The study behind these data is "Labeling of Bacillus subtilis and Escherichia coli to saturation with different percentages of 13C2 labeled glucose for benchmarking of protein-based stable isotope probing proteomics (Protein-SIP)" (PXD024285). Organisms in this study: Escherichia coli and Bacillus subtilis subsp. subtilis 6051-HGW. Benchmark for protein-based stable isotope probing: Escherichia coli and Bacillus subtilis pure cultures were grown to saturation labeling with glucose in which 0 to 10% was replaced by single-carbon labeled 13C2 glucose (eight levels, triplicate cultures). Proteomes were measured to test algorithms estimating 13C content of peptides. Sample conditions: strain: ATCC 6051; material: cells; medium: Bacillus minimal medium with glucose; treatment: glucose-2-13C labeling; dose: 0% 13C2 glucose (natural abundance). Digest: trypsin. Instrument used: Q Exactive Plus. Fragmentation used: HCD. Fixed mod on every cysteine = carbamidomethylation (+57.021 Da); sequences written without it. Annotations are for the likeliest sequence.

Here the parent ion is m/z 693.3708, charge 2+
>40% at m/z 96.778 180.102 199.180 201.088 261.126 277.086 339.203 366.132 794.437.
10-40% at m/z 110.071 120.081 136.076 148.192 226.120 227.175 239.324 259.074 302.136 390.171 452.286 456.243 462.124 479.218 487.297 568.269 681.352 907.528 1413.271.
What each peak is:
mz,ion
199.180,a2
201.088,y2-H2O
226.120,PQ internal
227.175,b2
259.074,M(+15.99)E-H2O internal
261.126,LM(+15.99) internal
277.086,M(+15.99)E internal
302.136,y3-CH4SO
339.203,PQL internal
366.132,y3
390.171,LM(+15.99)E internal
452.286,PQLI internal
456.243,b4
479.218,y4
487.297,LILM(+15.99) internal
681.352,b6
794.437,b7
907.528,b8
Match: LLNDPQLILM(+15.99)EA
How sure: almost certain
Monoisotopic mass: 1384.7272 Da | Error: -0.1 ppm | Matched intensity: 73% | Bond coverage: 6 of 11 | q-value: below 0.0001 | From protein: Dihydrolipoyllysine-residue acetyltransferase component of pyruvate dehydrogenase complex (pdhC, P21883) | Residues: 431-442 | Observed mass: 1384.727 Da | Residues whose order the peaks leave open: N3-D4, P5-Q6, M10-A12